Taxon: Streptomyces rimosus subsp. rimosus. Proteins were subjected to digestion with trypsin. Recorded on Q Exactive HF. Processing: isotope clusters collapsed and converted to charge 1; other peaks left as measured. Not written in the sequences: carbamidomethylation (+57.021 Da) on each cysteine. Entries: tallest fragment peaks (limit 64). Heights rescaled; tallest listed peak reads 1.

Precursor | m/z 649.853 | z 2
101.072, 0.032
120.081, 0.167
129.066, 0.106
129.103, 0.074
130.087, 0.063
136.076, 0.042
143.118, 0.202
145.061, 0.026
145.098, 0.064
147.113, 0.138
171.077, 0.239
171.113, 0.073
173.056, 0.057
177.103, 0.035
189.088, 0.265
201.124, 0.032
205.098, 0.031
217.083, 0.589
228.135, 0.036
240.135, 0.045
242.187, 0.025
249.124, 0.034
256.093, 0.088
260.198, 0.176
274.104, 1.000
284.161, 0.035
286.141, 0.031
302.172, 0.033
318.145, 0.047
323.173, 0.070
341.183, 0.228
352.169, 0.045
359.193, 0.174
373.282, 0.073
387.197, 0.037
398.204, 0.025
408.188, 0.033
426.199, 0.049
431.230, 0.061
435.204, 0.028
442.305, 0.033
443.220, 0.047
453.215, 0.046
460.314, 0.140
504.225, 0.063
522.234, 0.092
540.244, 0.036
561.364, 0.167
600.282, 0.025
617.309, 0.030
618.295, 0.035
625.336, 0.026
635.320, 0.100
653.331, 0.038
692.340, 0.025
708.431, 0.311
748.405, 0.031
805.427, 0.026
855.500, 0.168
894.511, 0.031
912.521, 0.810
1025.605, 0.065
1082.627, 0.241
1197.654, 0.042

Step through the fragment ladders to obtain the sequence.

The precursor appears at m/z 649.853 with charge 2+; its neutral mass is 1297.691 Da.

y series, read from the C-terminus, beginning at water plus a proton (19.018):
y1 147.113: +128.095 = K
y2 260.198: +113.085 = L/I
y3 373.282: +113.084 = L/I
y4 460.314: +87.032 = S
y5 561.364: +101.050 = T
y6 708.431: +147.067 = F
y7 855.500: +147.069 = F
y8 912.521: +57.021 = G
y9 1025.605: +113.084 = L/I
y10 1082.627: +57.022 = G
y11 1197.654: +115.027 = D
The last y ion falls 101.04 short of MH+, which corresponds to T

b ladder, read from the N-terminal end, beginning with a proton (1.007):
b2 217.083: +216.076 = a gap that could be D + T, or E + S
b3 274.104: +57.021 = G

TDGLGFFTSILK, calculated mass 1297.692 Da, is the peptide that was matched. The ladders do not distinguish L from I.

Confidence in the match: very strong
Fragment assignments: Imm-F 120.081 | y1-H2O+ 129.103 | y1-NH3+ 130.087 | internal-GL-CO 143.118 | internal-DG-CO 145.061 | y1+ 147.113 | internal-GL 171.113 | internal-DG 173.056 | internal-GF-CO 177.103 | a2+ 189.088 | internal-SI 201.124 | internal-GF 205.098 | b2+ 217.083 | internal-GLG 228.135 | y2-H2O+ 242.187 | internal-FT 249.124 | b3-H2O+ 256.093 | y2+ 260.198 | b3+ 274.104 | internal-TSI-H2O 284.161 | internal-DGL 286.141 | internal-TSI 302.172 | internal-GFF 352.169 | y3+ 373.282 | b5-H2O+ 426.199 | y4-H2O+ 442.305 | internal-GFFT 453.215 | y4+ 460.314 | y5+ 561.364 | y6+ 708.431 | y7+ 855.500 | y8-H2O+ 894.511 | y8+ 912.521 | y9+ 1025.605 | y10+ 1082.627 | y11+ 1197.654